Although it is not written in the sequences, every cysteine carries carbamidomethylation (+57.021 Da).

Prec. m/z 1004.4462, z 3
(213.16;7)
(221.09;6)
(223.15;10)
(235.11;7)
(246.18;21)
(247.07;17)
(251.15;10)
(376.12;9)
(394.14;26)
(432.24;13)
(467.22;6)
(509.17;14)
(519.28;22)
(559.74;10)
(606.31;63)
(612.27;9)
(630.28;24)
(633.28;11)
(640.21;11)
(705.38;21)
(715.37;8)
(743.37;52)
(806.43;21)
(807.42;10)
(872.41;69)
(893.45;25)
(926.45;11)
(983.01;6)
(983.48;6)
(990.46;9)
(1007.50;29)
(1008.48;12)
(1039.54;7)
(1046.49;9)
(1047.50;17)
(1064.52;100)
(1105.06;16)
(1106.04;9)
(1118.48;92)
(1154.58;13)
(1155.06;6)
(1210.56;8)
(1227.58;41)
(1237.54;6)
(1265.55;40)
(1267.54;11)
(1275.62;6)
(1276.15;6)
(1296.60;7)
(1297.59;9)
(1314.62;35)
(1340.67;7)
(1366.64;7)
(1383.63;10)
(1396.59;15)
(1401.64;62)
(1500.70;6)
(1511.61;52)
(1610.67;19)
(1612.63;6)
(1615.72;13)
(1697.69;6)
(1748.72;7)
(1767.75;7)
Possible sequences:
* HIDTYLEMDFMDVSSYGNSTVSSGEVK: 0.99
Calculated mass: 3010.3212 Da; Error: -1.5 ppm; Matched intensity: 84%; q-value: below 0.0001; Species: Bacillus atrophaeus; Observed mass: 3010.317 Da; Residues whose order the peaks leave open: H1-I2, D3-T4, M8-D9, G24-E25, V26-K27
What each peak is:
mz,ion
1064.52,y11
1118.48,b9
872.41,b7
606.31,y6
1401.64,y14
1511.61,b12
743.37,b6
1227.58,y12
1265.55,b10
1314.62,y13
1007.50,y10
394.14,internal MDF
893.45,y9
630.28,b5
519.28,y5
246.18,y2
806.43,y8
705.38,y7
1610.67,b13
247.07,internal MD
1047.50,y11-NH3
1396.59,b11
509.17,internal DFMD
1615.72,y16
432.24,y4
633.28,b10++
223.15,a2
251.15,b2
559.74,b9++
1383.63,y14-H2O
612.27,b5-H2O
376.12,internal EMD
990.46,y10-NH3
1297.59,y13-NH3
1210.56,y12-NH3
715.37,a6
1296.60,y13-H2O
1500.70,y15
221.09,internal YG
467.22,b4

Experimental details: In terms of species, the sample is from Bacillus atrophaeus ATCC 9372. Conditions of this sample: strain: ATCC 9372; material: spores; extract: SDS-PAGE single band, trypsin digest. Digestion of the proteins employed trypsin. Source instrument: Q Exactive HF.